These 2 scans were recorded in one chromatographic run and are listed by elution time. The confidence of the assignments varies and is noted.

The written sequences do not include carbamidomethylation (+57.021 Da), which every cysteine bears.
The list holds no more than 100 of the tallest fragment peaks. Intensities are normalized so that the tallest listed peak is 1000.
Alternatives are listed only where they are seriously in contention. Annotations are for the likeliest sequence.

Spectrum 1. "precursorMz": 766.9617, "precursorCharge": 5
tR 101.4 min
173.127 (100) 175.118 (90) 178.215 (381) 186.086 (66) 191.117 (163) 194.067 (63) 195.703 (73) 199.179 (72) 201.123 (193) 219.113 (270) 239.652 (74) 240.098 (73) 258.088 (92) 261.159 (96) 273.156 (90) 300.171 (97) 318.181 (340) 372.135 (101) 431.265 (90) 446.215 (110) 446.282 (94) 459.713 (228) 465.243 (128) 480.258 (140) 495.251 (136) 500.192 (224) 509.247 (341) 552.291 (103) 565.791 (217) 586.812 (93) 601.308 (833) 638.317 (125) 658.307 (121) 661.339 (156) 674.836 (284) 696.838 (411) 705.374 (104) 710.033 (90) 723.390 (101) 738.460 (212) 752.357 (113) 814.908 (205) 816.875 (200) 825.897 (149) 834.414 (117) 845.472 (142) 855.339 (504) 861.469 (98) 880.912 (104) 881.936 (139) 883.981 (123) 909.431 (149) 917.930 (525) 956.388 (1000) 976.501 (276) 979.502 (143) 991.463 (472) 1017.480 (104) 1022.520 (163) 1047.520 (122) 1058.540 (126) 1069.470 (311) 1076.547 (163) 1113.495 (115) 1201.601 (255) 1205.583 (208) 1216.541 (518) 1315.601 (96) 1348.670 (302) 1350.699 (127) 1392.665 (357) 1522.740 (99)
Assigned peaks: none made
Proposed peptides: no reliable match

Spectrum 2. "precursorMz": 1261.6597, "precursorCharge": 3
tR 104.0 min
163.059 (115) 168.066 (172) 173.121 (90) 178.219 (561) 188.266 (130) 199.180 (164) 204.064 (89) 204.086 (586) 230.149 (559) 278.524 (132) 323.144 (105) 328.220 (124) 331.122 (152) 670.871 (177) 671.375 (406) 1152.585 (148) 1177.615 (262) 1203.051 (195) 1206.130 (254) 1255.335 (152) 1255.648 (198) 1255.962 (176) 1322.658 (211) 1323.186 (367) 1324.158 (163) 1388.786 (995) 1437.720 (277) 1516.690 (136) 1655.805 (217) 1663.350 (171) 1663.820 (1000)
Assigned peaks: none made
Proposed peptides: unidentified

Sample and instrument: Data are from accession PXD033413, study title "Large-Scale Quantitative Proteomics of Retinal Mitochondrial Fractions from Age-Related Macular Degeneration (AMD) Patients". The sample analysed here came from Homo sapiens. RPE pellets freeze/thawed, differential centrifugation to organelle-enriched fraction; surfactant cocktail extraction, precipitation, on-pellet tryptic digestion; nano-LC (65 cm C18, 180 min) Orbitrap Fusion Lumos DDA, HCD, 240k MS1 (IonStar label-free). Recorded for this sample: material: retinal pigment epithelium, organelle-enriched fraction; clinical group: early AMD (Minnesota Grading System stage 2). enzyme=trypsin. Acquisition was done on Orbitrap Fusion Lumos.